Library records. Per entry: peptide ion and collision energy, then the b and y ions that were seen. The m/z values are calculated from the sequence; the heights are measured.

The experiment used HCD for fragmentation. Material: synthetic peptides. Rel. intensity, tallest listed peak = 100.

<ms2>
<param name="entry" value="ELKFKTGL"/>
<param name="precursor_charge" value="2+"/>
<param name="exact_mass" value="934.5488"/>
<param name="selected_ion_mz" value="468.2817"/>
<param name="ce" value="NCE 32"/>
<peak_mz>132.102 189.123 243.134 290.171 347.218 371.229 402.734 403.760 418.266 518.297 565.334 646.392 693.429 747.440 804.461 806.513</peak_mz>
<intensity>26 35 7 19 40 5 36 16 53 8 100 3 79 2 11 3</intensity>
<label>"y1" "y2" "b2" "y3" "y6++" "b3" "b7++" "y7++" "y4" "b4" "y5" "b5" "y6" "b6" "b7" "y7"</label>
</ms2>

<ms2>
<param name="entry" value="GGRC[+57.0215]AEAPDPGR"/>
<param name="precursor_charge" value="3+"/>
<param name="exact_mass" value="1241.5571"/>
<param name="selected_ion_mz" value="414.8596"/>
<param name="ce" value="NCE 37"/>
<peak_mz>165.100 175.119 232.140 251.613 271.140 316.134 329.193 431.182 444.220 502.219 541.273 612.310 631.262 702.299</peak_mz>
<intensity>2 18 2 1 8 1 100 5 5 7 7 1 25 6</intensity>
<label>"y3++" "y1" "y2" "b5++" "y5++" "b6++" "y3" "b4" "y4" "b5" "y5" "y6" "b6" "b7"</label>
</ms2>

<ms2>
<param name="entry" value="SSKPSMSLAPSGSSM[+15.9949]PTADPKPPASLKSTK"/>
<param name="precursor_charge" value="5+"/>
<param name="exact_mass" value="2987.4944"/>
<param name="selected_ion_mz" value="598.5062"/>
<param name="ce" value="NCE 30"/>
<peak_mz>147.113 175.071 248.160 303.166 335.193 353.165 385.236 409.707 416.250 445.226 447.258 463.287 464.777 513.291 528.824 537.268 577.351 618.292 634.864 668.342 670.383 700.693 705.324 720.906 769.433 818.408 831.493 886.467 889.445 928.546 1002.009 1153.694</peak_mz>
<intensity>5 4 3 5 7 4 22 7 5 6 2 2 100 24 3 2 84 5 4 5 14 46 25 9 62 25 9 3 20 49 6 11</intensity>
<label>"y1" "b2" "y2" "b3" "y3" "b7++" "y11+++" "b8++" "y8++" "b9++" "y13+++" "y4" "y9++" "y15+++" "y10++" "b11++" "y11++" "b6" "y12++" "y20+++" "y13++" "y21+++" "b7" "y14++" "y15++" "b8" "y8" "y17++" "b9" "y9" "y20++" "y11"</label>
</ms2>

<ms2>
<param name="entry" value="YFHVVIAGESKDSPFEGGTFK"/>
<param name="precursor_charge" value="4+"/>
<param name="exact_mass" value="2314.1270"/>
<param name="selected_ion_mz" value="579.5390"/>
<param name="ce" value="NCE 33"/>
<peak_mz>147.113 255.140 274.137 294.181 323.671 380.213 395.229 441.721 448.198 452.250 509.272 547.266 557.274 606.798 616.327 638.314 646.335 650.314 673.841 714.836 717.357 743.346 759.419 778.865 785.383 830.456 835.407 882.436 969.468 1016.520 1084.495 1299.622</peak_mz>
<intensity>26 3 7 32 4 2 11 6 69 14 100 70 3 11 5 79 93 29 11 6 65 55 35 46 18 12 5 23 15 9 19 4</intensity>
<label>"y1" "y5++" "b4++" "y2" "b5++" "b6++" "y3" "y8++" "b3" "y4" "y5" "b4" "y16+++" "y11++" "b11++" "y6" "b5" "y12++" "b12++" "y13++" "b13++" "y14++" "b6" "y15++" "y7" "b7" "y16++" "y8" "y9" "b9" "y10" "y12"</label>
</ms2>

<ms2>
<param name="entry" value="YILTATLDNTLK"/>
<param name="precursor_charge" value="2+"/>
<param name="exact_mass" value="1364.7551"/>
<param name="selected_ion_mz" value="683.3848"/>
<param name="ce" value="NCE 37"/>
<peak_mz>147.113 260.197 277.155 352.203 361.245 390.239 402.727 475.287 491.286 590.314 703.398 804.446 875.483 976.531 1089.615 1202.699</peak_mz>
<intensity>9 11 100 1 15 7 1 38 3 28 20 33 41 43 41 2</intensity>
<label>"y1" "y2" "b2" "y6++" "y3" "b3" "y7++" "y4" "b4" "y5" "y6" "y7" "y8" "y9" "y10" "y11"</label>
</ms2>

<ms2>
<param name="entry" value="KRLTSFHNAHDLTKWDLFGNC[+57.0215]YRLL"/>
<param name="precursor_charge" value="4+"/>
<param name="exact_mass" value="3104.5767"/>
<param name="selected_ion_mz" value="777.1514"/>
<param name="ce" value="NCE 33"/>
<peak_mz>132.102 245.186 285.203 401.287 435.751 436.558 492.772 521.761 528.291 550.634 564.350 596.820 600.315 612.660 651.003 654.334 688.697 710.876 724.381 733.436 761.400 825.447 838.424 870.494 895.445 976.000 984.537 1026.012 1032.542 1042.514 1055.574 1155.598 1270.625 1271.624</peak_mz>
<intensity>10 3 3 7 22 4 35 4 17 5 17 16 3 8 29 58 11 25 21 11 20 25 20 12 100 14 9 6 5 63 12 20 12 7</intensity>
<label>"y1" "y2" "b2" "y3" "b7++" "b11+++" "b8++" "y8++" "b9++" "b14+++" "y4" "b10++" "y14+++" "b15+++" "b16+++" "b11++" "b17+++" "b12++" "y5" "b6" "b13++" "b14++" "y6" "b7" "y7" "b16++" "b8" "y16++" "b17++" "y8" "b9" "y9" "y10" "b21++"</label>
</ms2>

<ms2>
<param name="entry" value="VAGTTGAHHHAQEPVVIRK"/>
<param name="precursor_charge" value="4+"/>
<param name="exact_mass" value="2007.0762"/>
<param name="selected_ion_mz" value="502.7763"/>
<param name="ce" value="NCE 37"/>
<peak_mz>147.113 171.113 228.134 258.187 303.214 329.182 356.247 416.298 484.272 507.951 515.366 520.317 520.755 526.959 560.641 584.784 588.846 594.324 613.331 614.435 637.010 657.375 697.832 711.488 725.905 761.423 789.934 840.530 890.982 919.493 968.589 1039.626 1176.685 1313.744</peak_mz>
<intensity>2 27 3 1 5 1 21 16 1 1 45 1 1 3 6 2 14 5 7 20 4 16 2 100 14 4 18 24 3 2 20 21 15 4</intensity>
<label>"y1" "b2" "b3" "y4++" "y2" "b4" "y6++" "y3" "y12+++" "y13+++" "y4" "y9++" "b11++" "y14+++" "y15+++" "b12++" "y10++" "y16+++" "y17+++" "y5" "y18+++" "y11++" "b14++" "y6" "y12++" "y13++" "y14++" "y7" "y16++" "y17++" "y8" "y9" "y10" "y11"</label>
</ms2>

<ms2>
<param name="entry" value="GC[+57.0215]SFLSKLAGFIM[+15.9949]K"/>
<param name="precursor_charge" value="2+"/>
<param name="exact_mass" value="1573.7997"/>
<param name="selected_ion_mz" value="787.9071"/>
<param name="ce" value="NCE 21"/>
<peak_mz>147.113 294.148 407.232 554.301 565.244 611.322 652.276 679.381 682.359 714.854 759.396 780.371 795.443 893.455 923.538 964.492 1010.570 1123.654 1168.582 1281.666 1428.701</peak_mz>
<intensity>82 54 50 18 38 83 14 57 55 41 43 80 100 61 39 79 99 17 35 47 33</intensity>
<label>"y1" "y2" "y3" "y4" "b5" "y5" "b6" "y12++" "y6" "b13++" "y13++" "b7" "y7" "b8" "y8" "b9" "y9" "y10" "b11" "b12" "b13"</label>
</ms2>

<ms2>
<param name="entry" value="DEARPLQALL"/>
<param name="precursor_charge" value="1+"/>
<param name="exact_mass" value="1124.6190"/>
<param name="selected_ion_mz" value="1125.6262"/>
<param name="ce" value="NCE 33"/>
<peak_mz>132.102 245.077 245.186 316.114 444.282 472.215 569.268 654.419 682.352 881.557 994.532 1010.599</peak_mz>
<intensity>1 10 1 7 3 48 1 16 5 100 9 63</intensity>
<label>"y1" "b2" "y2" "b3" "y4" "b4" "b5" "y6" "b6" "y8" "b9" "y9"</label>
</ms2>

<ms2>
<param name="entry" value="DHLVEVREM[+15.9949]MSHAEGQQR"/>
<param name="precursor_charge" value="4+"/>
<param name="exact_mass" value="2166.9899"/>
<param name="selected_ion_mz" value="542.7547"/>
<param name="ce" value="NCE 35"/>
<peak_mz>175.119 244.632 253.093 303.178 309.154 344.672 366.177 413.202 425.233 456.718 465.246 488.258 489.754 494.227 517.906 525.577 560.920 563.271 568.591 594.288 595.756 601.614 617.300 628.792 639.309 672.308 688.337 693.357 787.862 825.396 852.383 901.917 912.428</peak_mz>
<intensity>19 1 100 4 1 2 24 11 2 3 5 29 2 4 1 16 1 1 3 6 1 15 29 2 21 2 32 1 1 2 3 1 1</intensity>
<label>"y1" "y4++" "b2" "y2" "y5++" "y6++" "b3" "y7++" "b7++" "y8++" "b4" "y4" "b8++" "b12+++" "b13+++" "y13+++" "b14+++" "b9++" "y14+++" "b5" "y10++" "y15+++" "y5" "b10++" "y16+++" "b11++" "y6" "b6" "y13++" "y7" "y14++" "y15++" "y8"</label>
</ms2>

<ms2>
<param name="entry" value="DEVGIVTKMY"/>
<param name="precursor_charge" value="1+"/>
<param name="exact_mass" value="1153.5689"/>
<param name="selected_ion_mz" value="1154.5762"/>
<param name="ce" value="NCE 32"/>
<peak_mz>182.081 245.077 313.122 344.145 401.167 441.217 514.251 542.264 613.319 641.333 714.367 754.417 811.438 842.462 910.507 973.502 1039.549</peak_mz>
<intensity>1 23 6 21 100 25 57 26 17 12 10 2 5 3 4 26 2</intensity>
<label>"y1" "b2" "y2" "b3" "b4" "y3" "b5" "y4" "b6" "y5" "b7" "y6" "y7" "b8" "y8" "b9" "y9"</label>
</ms2>

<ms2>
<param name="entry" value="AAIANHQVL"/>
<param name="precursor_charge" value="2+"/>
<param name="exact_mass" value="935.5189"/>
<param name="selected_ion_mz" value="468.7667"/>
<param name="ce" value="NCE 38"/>
<peak_mz>132.102 143.081 231.170 256.166 327.203 359.229 433.248 441.246 496.288 578.305 610.331 681.368 706.363 794.452 805.432 865.489</peak_mz>
<intensity>61 100 9 34 4 7 1 4 43 32 12 29 27 8 4 2</intensity>
<label>"y1" "b2" "y2" "b3" "b4" "y3" "y8++" "b5" "y4" "b6" "y5" "y6" "b7" "y7" "b8" "y8"</label>
</ms2>

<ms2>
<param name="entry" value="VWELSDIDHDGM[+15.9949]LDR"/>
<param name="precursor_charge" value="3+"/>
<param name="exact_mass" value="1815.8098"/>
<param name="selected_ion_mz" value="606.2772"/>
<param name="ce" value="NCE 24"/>
<peak_mz>175.119 286.155 415.198 430.190 487.703 528.282 544.245 601.759 607.287 645.275 701.817 722.314 766.338 859.373 859.378 974.400 1087.484</peak_mz>
<intensity>3 27 8 1 1 1 3 4 3 21 33 1 100 26 26 2 1</intensity>
<label>"y1" "b2" "b3" "y7++" "y8++" "b4" "y9++" "y10++" "y5" "y11++" "y12++" "y6" "y13++" "y7" "y14++" "y8" "y9"</label>
</ms2>

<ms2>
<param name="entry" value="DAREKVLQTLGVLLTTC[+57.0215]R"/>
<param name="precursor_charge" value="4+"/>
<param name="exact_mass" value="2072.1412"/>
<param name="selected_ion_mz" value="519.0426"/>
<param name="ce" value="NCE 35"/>
<peak_mz>175.119 187.071 218.602 269.126 300.659 325.668 335.150 343.172 350.193 382.210 404.563 406.735 436.197 470.764 472.215 512.975 521.288 537.245 546.658 567.321 577.830 606.341 650.329 655.875 699.378 712.417 763.413 768.959 812.462 940.521</peak_mz>
<intensity>9 1 2 8 1 4 10 1 1 1 1 2 34 3 2 1 5 100 2 1 5 21 35 33 4 11 3 1 3 3</intensity>
<label>"y1" "b2" "y3++" "y4++" "b5++" "y5++" "y2" "b3" "b6++" "y6++" "b11+++" "b7++" "y3" "b8++" "b4" "b14+++" "b9++" "y4" "b15+++" "y10++" "b10++" "b11++" "y5" "b12++" "b6" "b13++" "y6" "b14++" "b7" "b8"</label>
</ms2>